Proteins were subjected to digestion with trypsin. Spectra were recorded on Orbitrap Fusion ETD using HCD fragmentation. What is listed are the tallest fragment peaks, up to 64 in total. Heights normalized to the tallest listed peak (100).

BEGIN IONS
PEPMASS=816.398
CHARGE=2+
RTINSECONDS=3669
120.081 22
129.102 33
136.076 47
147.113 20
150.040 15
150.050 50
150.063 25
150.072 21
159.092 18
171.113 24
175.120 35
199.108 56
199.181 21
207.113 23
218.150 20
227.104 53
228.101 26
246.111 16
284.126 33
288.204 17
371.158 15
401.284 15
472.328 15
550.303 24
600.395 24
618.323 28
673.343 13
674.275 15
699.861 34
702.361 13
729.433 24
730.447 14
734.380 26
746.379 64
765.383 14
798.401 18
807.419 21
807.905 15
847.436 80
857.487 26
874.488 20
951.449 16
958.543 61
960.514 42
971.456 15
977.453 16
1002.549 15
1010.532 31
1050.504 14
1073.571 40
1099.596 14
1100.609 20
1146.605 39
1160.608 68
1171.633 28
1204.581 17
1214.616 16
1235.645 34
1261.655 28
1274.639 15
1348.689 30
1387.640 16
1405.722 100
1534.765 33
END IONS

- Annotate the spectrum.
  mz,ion
1405.722,y13
1160.608,y10
958.543,y8
199.108,a2
227.104,b2
1073.571,y9
175.120,y1
1534.765,y14
284.126,b3
1348.689,y12
1261.655,y11
228.101,int. GST-H2O
857.487,y7
600.395,y5
729.433,y6
288.204,y2
246.111,int. GST
371.158,b4
674.275,b7
807.905,p-NH3^2
472.328,y4
401.284,y3

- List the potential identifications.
  PEGSTSDTQEQAILR - confident, 99%

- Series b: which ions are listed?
  b2, b3, b4 and b7.

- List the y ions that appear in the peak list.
  y1, y2, y3, y4, y5, y6, y7, y8, y9, y10, y11, y12, y13 and y14.

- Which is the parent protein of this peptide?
  Dolichyl-diphosphooligosaccharide--protein glycosyltransferase subunit 2 (Rpn2, Q9DBG6), residues 275 to 289.